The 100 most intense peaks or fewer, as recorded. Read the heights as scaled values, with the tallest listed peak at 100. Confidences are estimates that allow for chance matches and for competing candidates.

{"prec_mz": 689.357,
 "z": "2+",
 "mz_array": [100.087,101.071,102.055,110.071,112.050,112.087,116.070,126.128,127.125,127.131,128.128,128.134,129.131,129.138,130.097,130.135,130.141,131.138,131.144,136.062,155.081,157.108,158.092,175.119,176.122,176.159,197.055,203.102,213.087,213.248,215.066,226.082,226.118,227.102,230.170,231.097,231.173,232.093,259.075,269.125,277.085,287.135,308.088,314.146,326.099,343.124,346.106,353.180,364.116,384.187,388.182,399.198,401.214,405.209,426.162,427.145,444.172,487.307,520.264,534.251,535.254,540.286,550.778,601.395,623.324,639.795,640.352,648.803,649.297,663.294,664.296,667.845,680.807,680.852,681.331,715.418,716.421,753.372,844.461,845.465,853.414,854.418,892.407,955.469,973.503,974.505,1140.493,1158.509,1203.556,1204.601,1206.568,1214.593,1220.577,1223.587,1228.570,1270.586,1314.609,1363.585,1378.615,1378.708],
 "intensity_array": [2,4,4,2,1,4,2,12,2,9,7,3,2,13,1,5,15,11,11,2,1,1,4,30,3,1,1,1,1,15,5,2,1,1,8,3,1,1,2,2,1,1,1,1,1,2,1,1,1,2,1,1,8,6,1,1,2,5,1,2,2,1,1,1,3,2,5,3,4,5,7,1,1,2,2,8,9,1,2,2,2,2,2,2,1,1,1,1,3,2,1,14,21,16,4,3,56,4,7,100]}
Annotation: 175.119 y1, 405.209 y3, 534.251 y4, 663.294 y5, 487.307 b2, 715.418 b4, 844.461 b5, 973.503 b6, 157.108 y1-H2O, 158.092 y1-NH3, 287.135 y2-NH3, 388.182 y3-NH3, 102.055 E immonium, 112.087 R-NH3 immonium, 230.170 tag ion, 126.128 reporter, 127.125 reporter, 127.131 reporter, 128.128 reporter, 128.134 reporter, 129.131 reporter, 129.138 reporter, 130.135 reporter, 130.141 reporter, 131.138 reporter, 131.144 reporter, 176.122 y1 M+1, 231.173 tag ion M+1
Putative peptide: K(tmt)ELDEETER (about even, 55%) / (tmt)-KELDEETER (less likely, 20%) / another sequence or form (less likely, 25%)
Localization is not certain.

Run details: The sample was prepared from Homo sapiens. Conditions of this sample: material: esophageal biopsy; multiplexed: Barrett's esophagus, paired adjacent normal and non-Barrett's control biopsies. Digestion: trypsin. MS/MS acquired on Q Exactive HF-X. Multiply charged fragments may be listed at their singly charged m/z, since the data were charge-deconvoluted.